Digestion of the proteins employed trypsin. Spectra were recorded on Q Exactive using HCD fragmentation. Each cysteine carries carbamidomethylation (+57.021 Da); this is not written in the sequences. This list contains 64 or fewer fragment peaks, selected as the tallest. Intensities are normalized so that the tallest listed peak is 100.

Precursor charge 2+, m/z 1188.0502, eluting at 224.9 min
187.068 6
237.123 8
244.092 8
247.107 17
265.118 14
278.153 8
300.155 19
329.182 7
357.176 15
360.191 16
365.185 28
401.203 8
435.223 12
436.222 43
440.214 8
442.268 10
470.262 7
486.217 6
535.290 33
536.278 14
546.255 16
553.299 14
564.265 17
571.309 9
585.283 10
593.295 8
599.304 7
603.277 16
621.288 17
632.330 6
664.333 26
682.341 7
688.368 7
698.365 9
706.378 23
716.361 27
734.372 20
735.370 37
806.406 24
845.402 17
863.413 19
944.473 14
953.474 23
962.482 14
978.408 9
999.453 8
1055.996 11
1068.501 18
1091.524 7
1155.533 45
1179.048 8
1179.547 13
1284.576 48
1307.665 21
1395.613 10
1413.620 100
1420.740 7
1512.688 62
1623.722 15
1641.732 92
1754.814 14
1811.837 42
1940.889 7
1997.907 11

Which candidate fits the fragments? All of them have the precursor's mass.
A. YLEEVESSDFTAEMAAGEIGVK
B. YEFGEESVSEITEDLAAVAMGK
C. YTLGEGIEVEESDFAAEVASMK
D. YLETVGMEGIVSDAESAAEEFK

Selected: C, YTLGEGIEVEESDFAAEVASMK. Matched b and y ion counts: 0 for A, 0 for B, 28 for C and 0 for D.

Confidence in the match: confident
Explained peaks:
  278.153 y2+
  365.185 y3+
  436.222 y4+
  535.290 y5+
  664.333 y6+
  735.370 y7+
  806.406 y8+
  953.474 y9+
  1068.501 y10+
  1155.533 y11+
  1284.576 y12+
  1413.620 y13+
  1512.688 y14+
  1641.732 y15+
  1754.814 y16+
  1811.837 y17+
  1940.889 y18+
  1997.907 y19+
  999.453 y19++
  1055.996 y20++
  265.118 b2+
  435.223 b4+
  564.265 b5+
  621.288 b6+
  734.372 b7+
  863.413 b8+
  962.482 b9+
  1091.524 b10+
  1395.613 y13-H2O+
  1623.722 y15-H2O+
  247.107 b2-H2O+
  360.191 b3-H2O+
  546.255 b5-H2O+
  603.277 b6-H2O+
  716.361 b7-H2O+
  845.402 b8-H2O+
  944.473 b9-H2O+
  237.123 a2+
  593.295 a6+
  706.378 a7+
  1179.048 p-H2O++
  1179.547 p-NH3++
  244.092 internal GEG
  300.155 internal LGE
  357.176 internal LGEG
  401.203 internal TLGE